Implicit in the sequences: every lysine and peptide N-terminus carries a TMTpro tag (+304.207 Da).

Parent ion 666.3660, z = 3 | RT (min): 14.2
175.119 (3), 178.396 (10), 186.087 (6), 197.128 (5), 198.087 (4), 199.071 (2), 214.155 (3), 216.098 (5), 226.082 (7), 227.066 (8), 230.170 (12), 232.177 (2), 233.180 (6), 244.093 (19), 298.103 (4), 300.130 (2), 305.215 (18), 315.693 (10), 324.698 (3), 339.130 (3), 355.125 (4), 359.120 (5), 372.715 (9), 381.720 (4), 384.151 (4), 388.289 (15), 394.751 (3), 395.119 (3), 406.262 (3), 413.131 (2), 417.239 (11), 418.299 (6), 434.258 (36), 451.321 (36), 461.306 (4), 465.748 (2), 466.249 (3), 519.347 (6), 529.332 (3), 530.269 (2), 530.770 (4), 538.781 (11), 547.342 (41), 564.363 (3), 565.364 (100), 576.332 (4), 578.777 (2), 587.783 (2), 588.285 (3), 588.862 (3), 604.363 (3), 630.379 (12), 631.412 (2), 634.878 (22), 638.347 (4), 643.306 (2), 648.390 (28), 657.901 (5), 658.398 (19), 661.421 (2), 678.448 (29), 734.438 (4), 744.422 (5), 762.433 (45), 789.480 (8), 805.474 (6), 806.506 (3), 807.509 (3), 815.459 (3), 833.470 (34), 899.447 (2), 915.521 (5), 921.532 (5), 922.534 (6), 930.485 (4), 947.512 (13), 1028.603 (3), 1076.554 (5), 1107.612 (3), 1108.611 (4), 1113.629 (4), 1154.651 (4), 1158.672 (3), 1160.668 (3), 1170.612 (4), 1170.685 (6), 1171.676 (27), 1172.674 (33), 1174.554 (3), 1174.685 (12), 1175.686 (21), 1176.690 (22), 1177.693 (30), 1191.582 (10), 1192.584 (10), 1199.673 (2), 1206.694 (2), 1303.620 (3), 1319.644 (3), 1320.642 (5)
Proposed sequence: EITNANEDQINK (0.99)
Calculated mass: 1996.0722 Da; Precursor error: +2.0 ppm; Matched intensity: 56%; Source protein: Vacuolar protein sorting-associated protein 51 (VPS51, P36116); Protein's organism: Saccharomyces cerevisiae; Neutral mass: 1996.076 Da; Order not shown by the fragments: none
Ion assignments:
565.364	y2
762.433	b4
547.342	b2
451.321	y1
434.258	b1
833.470	b5
678.448	y3
648.390	b3
244.093	int. NE
305.215	tag ion
947.512	b6
630.379	b3-H2O
1192.584	b8 isotope
1191.582	b8
789.480	y4-NH3
226.082	int. NE-H2O
519.347	a2
186.087	int. NA
805.474	a5
922.534	y5 isotope
216.098	int. TN
744.422	b4-H2O
1076.554	b7
921.532	y5
359.120	int. NED
1320.642	b9 isotope
930.485	b6-NH3
734.438	a4
198.087	int. TN-H2O
1174.554	b8-NH3
1319.644	b9
406.262	a1
529.332	b2-H2O
815.459	b5-H2O
807.509	y4 isotope
806.506	y4
661.421	y3-NH3
300.130	int. NAN

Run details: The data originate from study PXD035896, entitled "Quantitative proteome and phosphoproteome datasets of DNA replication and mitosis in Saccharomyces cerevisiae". Species sampled: Saccharomyces cerevisiae. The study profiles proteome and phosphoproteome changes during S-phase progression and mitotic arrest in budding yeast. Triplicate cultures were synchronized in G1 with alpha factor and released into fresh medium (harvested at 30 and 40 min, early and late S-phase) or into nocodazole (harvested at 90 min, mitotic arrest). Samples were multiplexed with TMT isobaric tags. The digestion used trypsin. The technique used to fragment the peptides was HCD.